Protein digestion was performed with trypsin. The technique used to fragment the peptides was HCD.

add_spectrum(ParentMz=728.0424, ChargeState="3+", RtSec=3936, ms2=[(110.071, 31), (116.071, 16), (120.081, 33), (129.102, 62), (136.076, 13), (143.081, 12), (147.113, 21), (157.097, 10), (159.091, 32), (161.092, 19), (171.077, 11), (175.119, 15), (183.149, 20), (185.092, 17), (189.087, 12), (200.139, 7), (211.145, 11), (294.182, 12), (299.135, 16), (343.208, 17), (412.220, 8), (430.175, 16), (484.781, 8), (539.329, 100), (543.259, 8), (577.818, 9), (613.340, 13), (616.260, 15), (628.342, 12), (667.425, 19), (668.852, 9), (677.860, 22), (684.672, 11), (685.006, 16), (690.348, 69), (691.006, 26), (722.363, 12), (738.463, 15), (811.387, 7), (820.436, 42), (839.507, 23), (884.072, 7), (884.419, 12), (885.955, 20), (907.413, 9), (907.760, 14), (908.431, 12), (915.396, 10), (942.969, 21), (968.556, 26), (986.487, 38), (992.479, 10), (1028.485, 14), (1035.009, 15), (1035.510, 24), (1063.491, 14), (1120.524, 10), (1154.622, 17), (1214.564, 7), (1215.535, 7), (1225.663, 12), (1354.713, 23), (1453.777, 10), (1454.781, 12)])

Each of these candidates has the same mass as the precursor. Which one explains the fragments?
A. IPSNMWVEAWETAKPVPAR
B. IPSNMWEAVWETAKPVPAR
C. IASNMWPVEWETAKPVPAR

A, which is IPSNMWVEAWETAKPVPAR.

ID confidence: 0.99
Peak identities:
539.329: y5
690.348: y18³⁺
820.436: y14²⁺
986.487: y17²⁺
159.091: immonium W
968.556: y9
1035.510: y18²⁺ iso1
839.507: y8
1354.713: y12
677.860: y12²⁺
942.969: y16²⁺
885.955: y15²⁺
183.149: a2
667.425: y6
185.092: int(PS)
343.208: y3
1154.622: y10
299.135: int(PSN)
430.175: int(PSNM)
738.463: y7
175.119: y1
1035.009: y18²⁺
1028.485: b9
613.340: y11²⁺
294.182: int(PVP)
1454.781: y13 iso1
1225.663: y11
722.363: precursor-NH3³⁺
211.145: b2
1453.777: y13
157.097: int(PS-CO)
577.818: y10²⁺
668.852: y12-H2O²⁺
484.781: y9²⁺
543.259: b5
412.220: b4
200.139: int(AK)
811.387: b7-NH3
1214.564: b10